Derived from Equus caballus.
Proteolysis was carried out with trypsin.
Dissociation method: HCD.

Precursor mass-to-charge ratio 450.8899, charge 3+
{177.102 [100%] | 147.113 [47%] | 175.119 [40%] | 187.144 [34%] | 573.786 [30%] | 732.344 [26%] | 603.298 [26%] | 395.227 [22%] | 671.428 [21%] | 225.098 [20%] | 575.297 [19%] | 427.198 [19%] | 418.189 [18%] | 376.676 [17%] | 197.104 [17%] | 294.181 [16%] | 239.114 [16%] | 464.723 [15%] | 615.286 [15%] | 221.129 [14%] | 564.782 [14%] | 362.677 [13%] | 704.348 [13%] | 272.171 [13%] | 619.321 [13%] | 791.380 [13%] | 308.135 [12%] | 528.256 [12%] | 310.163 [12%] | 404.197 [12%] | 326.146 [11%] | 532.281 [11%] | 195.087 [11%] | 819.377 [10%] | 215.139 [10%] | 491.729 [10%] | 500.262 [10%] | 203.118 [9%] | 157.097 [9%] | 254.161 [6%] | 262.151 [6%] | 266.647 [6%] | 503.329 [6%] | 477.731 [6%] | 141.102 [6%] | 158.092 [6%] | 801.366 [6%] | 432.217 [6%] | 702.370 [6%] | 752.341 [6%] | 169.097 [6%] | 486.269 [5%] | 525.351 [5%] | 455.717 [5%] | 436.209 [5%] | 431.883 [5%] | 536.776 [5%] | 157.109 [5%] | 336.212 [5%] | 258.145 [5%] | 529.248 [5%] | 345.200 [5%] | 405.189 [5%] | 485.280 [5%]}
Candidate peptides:
1) GFGRGGAESHTFK: 0.99
Elemental formula: C59H87N19O18
Precursor mass error: +0.2 ppm
Explained intensity: 46%
Cleavages seen: 8 of 12
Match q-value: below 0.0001
Protein's organism: Equus caballus
Peak assignments: 147.11 [y1 +K], 294.18 [y2 +F], 395.23 [y3 +T], 532.28 [y4 +H], 266.65 [y4++], 619.32 [y5 +S], 310.16 [y5++], 573.79 [y11++], 431.88 [y12+++ +F], 603.30 [b7], 732.34 [b8 +E], 819.38 [b9 +S], 529.25 [b11++ +HT], 564.78 [y11-H2O++], 801.37 [b9-H2O], 177.10 [a2], 704.35 [a8], 791.38 [a9], 308.14 [internal SHT-H2O], 326.15 [internal SHT], 432.22 [y12+++ isotope]